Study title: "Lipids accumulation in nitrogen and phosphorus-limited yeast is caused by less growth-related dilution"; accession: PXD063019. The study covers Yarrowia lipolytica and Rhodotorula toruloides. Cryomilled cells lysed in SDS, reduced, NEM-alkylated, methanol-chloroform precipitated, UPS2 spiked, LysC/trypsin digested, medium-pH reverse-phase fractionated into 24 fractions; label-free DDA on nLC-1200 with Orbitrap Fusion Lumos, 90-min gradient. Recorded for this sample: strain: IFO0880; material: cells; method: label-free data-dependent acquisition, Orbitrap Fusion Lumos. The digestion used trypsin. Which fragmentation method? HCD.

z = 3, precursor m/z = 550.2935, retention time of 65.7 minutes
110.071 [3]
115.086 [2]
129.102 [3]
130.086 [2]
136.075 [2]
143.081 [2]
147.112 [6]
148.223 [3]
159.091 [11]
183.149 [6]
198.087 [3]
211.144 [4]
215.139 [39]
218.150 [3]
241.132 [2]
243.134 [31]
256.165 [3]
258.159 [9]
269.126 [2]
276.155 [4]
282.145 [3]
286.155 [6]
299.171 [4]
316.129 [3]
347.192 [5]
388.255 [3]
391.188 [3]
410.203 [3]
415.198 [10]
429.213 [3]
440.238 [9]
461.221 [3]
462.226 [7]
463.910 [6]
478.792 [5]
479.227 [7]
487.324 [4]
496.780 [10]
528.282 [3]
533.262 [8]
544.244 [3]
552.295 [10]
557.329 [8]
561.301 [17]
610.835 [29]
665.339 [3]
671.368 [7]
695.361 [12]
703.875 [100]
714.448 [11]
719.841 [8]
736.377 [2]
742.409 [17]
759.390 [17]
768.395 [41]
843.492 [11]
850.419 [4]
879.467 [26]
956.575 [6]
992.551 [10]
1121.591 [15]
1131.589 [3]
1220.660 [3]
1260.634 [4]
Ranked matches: {"IEWVEIHANPLAEK": 0.99}
Modified residues: none; Elemental formula: C76H117N19O22; Calculated monoisotopic mass: 1647.8621 Da; Bonds covered: 12 of 13; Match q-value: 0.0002; Neutral mass: 1647.859 Da; Order not fixed by the main ion series: P10-L11
Peak labels: H immonium 110.07; y1-H2O+ 129.10; y1-NH3+ 130.09; y1+ 147.11; W immonium 159.09; int PL-CO 183.15; int PL 211.14; a2+ 215.14; b2+ 243.13; int WV-CO 258.16; y2+ 276.16; int WV 286.16; int EW 316.13; y3+ 347.19; int EWV 415.20; b3+ 429.21; y8++ 440.24; y9++ 496.78; b4+ 528.28; int EWVE 544.24; y10-H2O++ 552.30; y5+ 557.33; y10++ 561.30; y11++ 610.84; y6+ 671.37; y12-NH3++ 695.36; y12++ 703.88; y7+ 742.41; y13-H2O++ 759.39; y13++ 768.40; y8+ 879.47; y9+ 992.55; y10+ 1121.59; y11+ 1220.66
Another precursor seems to contribute: AALENLVAVAK/2 at m/z 549.83, with b2+ 143.08; y2+ 218.15; b3+ 256.17; y4+ 388.26; y5+ 487.32; y7+ 714.45; y8+ 843.49; y9+ 956.58